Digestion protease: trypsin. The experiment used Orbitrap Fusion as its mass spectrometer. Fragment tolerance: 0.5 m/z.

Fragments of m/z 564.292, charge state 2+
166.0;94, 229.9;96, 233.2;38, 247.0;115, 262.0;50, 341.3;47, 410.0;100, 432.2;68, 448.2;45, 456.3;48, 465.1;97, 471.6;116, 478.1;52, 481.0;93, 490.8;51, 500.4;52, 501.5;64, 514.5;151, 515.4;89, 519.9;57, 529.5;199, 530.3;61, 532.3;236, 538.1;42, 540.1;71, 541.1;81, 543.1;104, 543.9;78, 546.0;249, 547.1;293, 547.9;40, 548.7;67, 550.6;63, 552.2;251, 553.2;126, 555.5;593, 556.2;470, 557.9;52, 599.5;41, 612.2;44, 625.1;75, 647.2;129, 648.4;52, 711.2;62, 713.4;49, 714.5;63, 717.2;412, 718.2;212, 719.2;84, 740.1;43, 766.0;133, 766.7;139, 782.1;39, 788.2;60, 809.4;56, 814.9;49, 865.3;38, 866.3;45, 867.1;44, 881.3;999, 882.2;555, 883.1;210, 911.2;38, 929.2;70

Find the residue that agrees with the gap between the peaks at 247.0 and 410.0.
The spacing of 163.0 matches tyrosine (Y), whose residue mass is 163.1.

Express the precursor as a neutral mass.
(m/z − 1.00728) × 2 = 1126.569 Da.

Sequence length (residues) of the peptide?
It contains 10 residues.

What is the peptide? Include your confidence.
VM[Oxidation]YASQLTAK (98%)

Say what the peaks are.
229.9 -> b2-NH3; 247.0 -> b2; 410.0 -> b3; 432.2 -> y4; 481.0 -> b4; 514.5 -> y9(2+); 540.1 -> a5; 543.1 -> y5-NH3; 555.5 -> precursor-H2O(2+); 647.2 -> y6; 718.2 -> y7; 719.2 -> y7 iso1; 881.3 -> y8; 882.2 -> y8 iso1

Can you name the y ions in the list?
y4, y6, y7, y8 and y9.

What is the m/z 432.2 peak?
m/z 432.2, ion y4, the last 4 residues (LTAK), charge 1+.